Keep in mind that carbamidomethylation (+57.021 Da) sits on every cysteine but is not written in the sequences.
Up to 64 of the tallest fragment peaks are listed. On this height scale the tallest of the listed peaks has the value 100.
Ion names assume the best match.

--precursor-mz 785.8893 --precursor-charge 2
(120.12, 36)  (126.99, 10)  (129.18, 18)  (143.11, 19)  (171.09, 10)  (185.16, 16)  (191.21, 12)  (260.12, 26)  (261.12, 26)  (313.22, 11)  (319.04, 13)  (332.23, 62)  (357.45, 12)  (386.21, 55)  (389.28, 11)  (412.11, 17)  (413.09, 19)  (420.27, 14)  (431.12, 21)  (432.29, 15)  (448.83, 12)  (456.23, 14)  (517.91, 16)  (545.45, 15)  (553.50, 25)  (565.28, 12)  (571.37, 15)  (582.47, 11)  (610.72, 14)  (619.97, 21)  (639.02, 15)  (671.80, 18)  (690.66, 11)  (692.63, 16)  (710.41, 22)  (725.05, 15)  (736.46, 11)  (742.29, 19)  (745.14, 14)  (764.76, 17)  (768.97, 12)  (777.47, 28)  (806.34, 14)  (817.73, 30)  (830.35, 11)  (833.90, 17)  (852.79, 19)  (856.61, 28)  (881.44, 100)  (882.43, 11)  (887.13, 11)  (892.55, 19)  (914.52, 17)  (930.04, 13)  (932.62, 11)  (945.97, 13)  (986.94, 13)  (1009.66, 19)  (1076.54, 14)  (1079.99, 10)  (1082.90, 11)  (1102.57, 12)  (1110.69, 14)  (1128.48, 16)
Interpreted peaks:
386.21  y3 +PNR
881.44  y8
261.12  b2 +FL
332.23  b3 +A
882.43  y8 M+1
Candidate: FLAVMQPAPDDPNR - strong
Formula: C69H107N19O21S | Neutral mass: 1569.764 Da

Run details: Source species: Methylorubrum extorquens PA1. Sample details: strain: PA1; material: bacterial cells; setting: in planta (Arabidopsis thaliana phyllosphere). Cleavage enzyme: trypsin. Measured on Orbitrap Fusion (HCD). The fragment scans are low resolution (about ±0.5 m/z).